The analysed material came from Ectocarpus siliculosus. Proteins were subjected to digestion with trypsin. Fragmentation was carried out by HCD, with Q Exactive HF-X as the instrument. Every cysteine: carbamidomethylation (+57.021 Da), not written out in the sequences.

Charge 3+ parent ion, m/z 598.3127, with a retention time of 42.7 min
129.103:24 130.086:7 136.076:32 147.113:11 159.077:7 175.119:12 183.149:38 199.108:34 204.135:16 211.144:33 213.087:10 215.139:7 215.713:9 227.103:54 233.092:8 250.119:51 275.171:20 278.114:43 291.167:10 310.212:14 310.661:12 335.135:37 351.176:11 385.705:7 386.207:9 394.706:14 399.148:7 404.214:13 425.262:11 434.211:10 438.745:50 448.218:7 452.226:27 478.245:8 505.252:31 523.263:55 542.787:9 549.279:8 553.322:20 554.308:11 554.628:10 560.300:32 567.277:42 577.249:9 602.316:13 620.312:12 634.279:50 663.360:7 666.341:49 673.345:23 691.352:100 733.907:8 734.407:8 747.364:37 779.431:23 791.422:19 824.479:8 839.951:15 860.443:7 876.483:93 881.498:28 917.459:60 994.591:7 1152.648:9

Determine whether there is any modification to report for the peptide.
No.

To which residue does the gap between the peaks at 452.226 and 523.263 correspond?
Gap of 71.037 observed, consistent with residue mass 71.037 for alanine (A).

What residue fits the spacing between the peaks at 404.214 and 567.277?
The spacing comes out at 163.063. That corresponds to tyrosine (Y), residue mass 163.063.

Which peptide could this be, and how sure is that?
AAAHTAPAPEPLVYEAGK (99%)

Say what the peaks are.
691.352 = b8; 876.483 = y8; 523.263 = b6; 227.103 = internal PE; 438.745 = y8^2; 666.341 = y6; 567.277 = y5; 183.149 = internal PL-CO; 199.108 = internal PE-CO; 211.144 = internal PL; 136.076 = Y immonium; 505.252 = b6-H2O; 452.226 = b5; 129.103 = y1-H2O; 673.345 = b8-H2O; 779.431 = y7; 275.171 = y3; 204.135 = y2; 310.212 = internal PLV; 394.706 = b9^2; 404.214 = y4; 602.316 = internal PLVYE; 620.312 = b7; 310.661 = b7^2; 351.176 = b4; 147.113 = y1; 434.211 = b5-H2O; 542.787 = y10-H2O^2; 386.207 = y4-H2O; 130.086 = y1-NH3; 663.360 = a8; 385.705 = b9-H2O^2
Another precursor seems to contribute: NYGLLGGNDSGK, 2+, precursor 597.79. Ions: 278.114 = b2; 291.167 = y3; 335.135 = b3; 448.218 = b4; 634.279 = y7; 747.364 = y8; 860.443 = y9